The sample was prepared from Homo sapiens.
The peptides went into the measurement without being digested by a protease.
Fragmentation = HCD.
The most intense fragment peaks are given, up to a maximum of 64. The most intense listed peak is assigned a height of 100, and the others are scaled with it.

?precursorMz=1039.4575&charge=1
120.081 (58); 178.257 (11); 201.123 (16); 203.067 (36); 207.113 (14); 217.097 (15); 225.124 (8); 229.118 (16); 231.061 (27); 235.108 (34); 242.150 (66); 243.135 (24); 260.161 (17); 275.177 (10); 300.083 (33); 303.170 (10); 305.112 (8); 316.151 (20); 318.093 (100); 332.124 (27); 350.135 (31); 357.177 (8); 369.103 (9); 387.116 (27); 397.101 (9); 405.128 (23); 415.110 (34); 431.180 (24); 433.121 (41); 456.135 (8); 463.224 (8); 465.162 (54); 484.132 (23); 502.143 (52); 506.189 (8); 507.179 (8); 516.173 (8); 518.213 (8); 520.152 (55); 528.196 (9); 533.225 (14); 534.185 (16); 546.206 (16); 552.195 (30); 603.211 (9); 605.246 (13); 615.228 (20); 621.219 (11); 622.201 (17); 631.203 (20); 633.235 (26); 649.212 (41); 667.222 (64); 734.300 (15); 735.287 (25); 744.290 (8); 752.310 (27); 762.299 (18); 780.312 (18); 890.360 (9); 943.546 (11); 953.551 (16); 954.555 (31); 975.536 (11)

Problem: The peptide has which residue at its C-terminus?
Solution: L/I, leucine or isoleucine.

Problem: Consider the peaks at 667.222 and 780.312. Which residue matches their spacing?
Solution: The two peaks differ by 113.090; this matches leucine or isoleucine (L/I), residue mass 113.084.

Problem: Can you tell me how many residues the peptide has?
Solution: 9 residues long.

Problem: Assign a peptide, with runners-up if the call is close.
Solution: FSDDSDLQL
Confidence: confident

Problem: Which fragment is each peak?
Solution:
ion	m/z
immonium F	120.081
a2	207.113
b2	235.108
y2-H2O	242.150
y2	260.161
int. SDD-H2O	300.083
int. SDL	316.151
int. SDD	318.093
b3	350.135
int. DLQ	357.177
int. SDDS	405.128
int. DSDL	431.180
int. DDSD	433.121
b4	465.162
b5-H2O	534.185
b5	552.195
b6-H2O	649.212
b6	667.222
a7	752.310
b7-H2O	762.299
b7	780.312
b8-H2O	890.360

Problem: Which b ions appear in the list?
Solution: b2, b3, b4, b5, b6 and b7.